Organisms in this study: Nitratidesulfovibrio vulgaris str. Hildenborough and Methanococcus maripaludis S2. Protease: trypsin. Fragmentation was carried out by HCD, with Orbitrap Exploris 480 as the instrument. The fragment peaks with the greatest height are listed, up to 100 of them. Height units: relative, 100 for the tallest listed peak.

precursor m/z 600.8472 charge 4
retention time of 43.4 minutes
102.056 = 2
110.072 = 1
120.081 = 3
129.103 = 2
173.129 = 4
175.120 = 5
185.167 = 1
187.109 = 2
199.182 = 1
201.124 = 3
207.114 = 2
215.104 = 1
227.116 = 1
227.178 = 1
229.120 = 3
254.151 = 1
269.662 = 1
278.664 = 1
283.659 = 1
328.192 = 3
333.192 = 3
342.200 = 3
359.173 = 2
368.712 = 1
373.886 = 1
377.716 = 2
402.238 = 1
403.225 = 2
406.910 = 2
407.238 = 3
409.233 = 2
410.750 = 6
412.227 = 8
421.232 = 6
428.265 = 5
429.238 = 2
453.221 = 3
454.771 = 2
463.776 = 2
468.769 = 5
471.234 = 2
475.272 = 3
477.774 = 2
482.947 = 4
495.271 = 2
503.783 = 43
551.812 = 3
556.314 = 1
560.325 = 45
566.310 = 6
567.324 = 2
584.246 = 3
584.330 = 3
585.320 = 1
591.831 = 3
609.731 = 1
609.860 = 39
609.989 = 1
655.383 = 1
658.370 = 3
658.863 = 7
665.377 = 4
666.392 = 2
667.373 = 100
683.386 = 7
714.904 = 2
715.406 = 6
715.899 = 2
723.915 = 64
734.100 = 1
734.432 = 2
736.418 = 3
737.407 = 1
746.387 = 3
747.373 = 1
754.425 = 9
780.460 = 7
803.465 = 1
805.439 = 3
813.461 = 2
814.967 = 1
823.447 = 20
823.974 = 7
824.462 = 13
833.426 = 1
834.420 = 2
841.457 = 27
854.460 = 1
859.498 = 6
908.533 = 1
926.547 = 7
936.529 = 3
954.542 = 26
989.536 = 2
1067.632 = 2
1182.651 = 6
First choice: EANRIVASILDVLGEHVRPGVR
Reliability: 0.99
Modifications: none
Molecular formula: C104H178N34O31
Monoisotopic mass: 2399.3397 Da
Mass error: +8.3 ppm
Share of listed intensity explained: 88%
Residues whose order the peaks leave open: E1-A2, N3-R4, I5-V6, H16-R18, P19-V21
Fragment ions:
175.120,y1 +R
428.265,y4 +PGV
410.750,y7^2 +HVR
475.272,y8^2 +E
503.783,y9^2 +G
560.325,y10^2 +L
373.886,y10^3
609.860,y11^2 +V
406.910,y11^3
667.373,y12^2 +D
723.915,y13^2 +L
482.947,y13^3
780.460,y14^2 +I
823.974,y15^2 +S
859.498,y16^2 +A
734.100,y20^3
471.234,b4
683.386,b6 +IV
342.200,b6^2
754.425,b7 +A
377.716,b7^2
841.457,b8 +S
421.232,b8^2
954.542,b9 +I
477.774,b9^2
1067.632,b10 +L
1182.651,b11 +D
591.831,b11^2
658.370,b18^3
803.465,y7-NH3
402.238,y7-NH3^2
989.536,y9-NH3
495.271,y9-NH3^2
551.812,y10-NH3^2
658.863,y12-NH3^2
715.406,y13-NH3^2
814.967,y15-H2O^2
453.221,b4-H2O
227.116,b4-H2O^2
566.310,b5-H2O
283.659,b5-H2O^2
665.377,b6-H2O
333.192,b6-H2O^2
736.418,b7-H2O
368.712,b7-H2O^2
823.447,b8-H2O
412.227,b8-H2O^2
936.529,b9-H2O
468.769,b9-H2O^2
102.056,a1
813.461,a8
926.547,a9
173.129,int(SI-CO)
187.109,int(DV-CO)
199.182,int(IL-CO)
201.124,int(SI)
215.104,int(DV)
227.178,int(IL)
229.120,int(LD)
254.151,int(PGV)
429.238,int(SILD)
110.072,Imm-H
734.432,y20^3 iso1